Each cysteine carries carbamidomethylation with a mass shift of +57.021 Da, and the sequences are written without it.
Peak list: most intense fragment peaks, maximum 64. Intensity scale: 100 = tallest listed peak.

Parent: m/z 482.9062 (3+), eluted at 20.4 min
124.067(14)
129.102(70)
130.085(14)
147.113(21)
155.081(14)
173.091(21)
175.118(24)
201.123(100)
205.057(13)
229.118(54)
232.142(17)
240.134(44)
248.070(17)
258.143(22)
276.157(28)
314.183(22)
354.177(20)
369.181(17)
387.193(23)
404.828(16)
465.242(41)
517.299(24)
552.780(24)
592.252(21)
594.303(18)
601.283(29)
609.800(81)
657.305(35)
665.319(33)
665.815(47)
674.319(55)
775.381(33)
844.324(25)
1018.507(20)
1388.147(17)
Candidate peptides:
- VENSNKEEIQEK (0.99)
PTMs: none | Calculated mass: 1445.6998 Da
Peak annotations:
  201.123 a2
  609.800 y10^2
  129.102 y1-H2O
  674.319 y11^2
  229.118 b2
  665.815 y11-NH3^2
  775.381 y6
  665.319 y11-H2O^2
  601.283 y10-NH3^2
  276.157 y2
  517.299 y4
  552.780 y9^2
  258.143 y2-H2O
  147.113 y1
  130.085 y1-NH3

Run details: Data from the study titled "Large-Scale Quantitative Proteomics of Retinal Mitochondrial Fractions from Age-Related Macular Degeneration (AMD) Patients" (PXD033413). Organism of origin: Homo sapiens. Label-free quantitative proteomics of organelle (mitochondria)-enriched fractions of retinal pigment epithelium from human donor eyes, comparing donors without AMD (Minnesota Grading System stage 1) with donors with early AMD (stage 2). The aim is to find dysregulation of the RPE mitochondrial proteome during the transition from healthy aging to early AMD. Recorded for this sample: material: retinal pigment epithelium, organelle-enriched fraction; clinical group: no AMD (Minnesota Grading System stage 1). Protein cleavage by trypsin. Data were collected on Orbitrap Fusion Lumos.